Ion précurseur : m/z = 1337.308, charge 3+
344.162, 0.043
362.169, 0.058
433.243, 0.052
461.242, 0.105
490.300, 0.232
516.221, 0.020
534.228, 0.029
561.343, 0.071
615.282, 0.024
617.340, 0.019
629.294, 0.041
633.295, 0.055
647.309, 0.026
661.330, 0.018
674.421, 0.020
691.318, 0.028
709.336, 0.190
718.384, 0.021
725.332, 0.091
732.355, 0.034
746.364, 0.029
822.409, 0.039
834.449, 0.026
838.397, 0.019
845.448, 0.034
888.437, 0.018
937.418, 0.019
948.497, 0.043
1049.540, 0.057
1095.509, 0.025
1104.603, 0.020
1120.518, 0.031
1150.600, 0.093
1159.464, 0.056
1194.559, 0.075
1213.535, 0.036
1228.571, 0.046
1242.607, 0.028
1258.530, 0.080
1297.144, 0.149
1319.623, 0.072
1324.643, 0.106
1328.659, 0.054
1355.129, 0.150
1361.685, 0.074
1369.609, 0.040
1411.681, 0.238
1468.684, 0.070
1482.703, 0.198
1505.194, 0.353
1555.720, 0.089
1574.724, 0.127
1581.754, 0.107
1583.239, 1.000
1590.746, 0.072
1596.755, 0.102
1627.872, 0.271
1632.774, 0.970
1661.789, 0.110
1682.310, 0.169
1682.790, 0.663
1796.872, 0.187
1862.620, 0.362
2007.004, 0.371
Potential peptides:
* GDIPTYVVGVNADAYSHDEPIISNASC(+71.04)TTNC(+57.02)LAPFVK, 90%
Share of listed intensity explained: 61%
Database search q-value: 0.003
Order not shown by the fragments: G1-Y6, G9-V10, N11-D13, Y15-S16, H17-E19, P20-I21, I22-S23, P34-K37
Ion assignments:
y29(2+)	1583.24
y30(2+)	1632.77
y18	2007.00
y27(2+)	1505.19
y12	1411.68
y4	490.30
y13	1482.70
y16	1796.87
y31(2+)	1682.31
y24(2+)	1355.13
y29-NH3(2+)	1574.72
y11	1324.64
internal PTYV	461.24
y14	1596.76
y10	1150.60
y21(2+)	1194.56
y23(2+)	1319.62
y5	561.34
y9	1049.54
y8	948.50
b6-H2O	629.29
b8	845.45
b7	746.36
b6	647.31
y7	834.45
a7	718.38
y6	674.42

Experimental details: The material is from Arabidopsis thaliana. Proteolysis: trypsin. The experiment used Q Exactive as its mass spectrometer.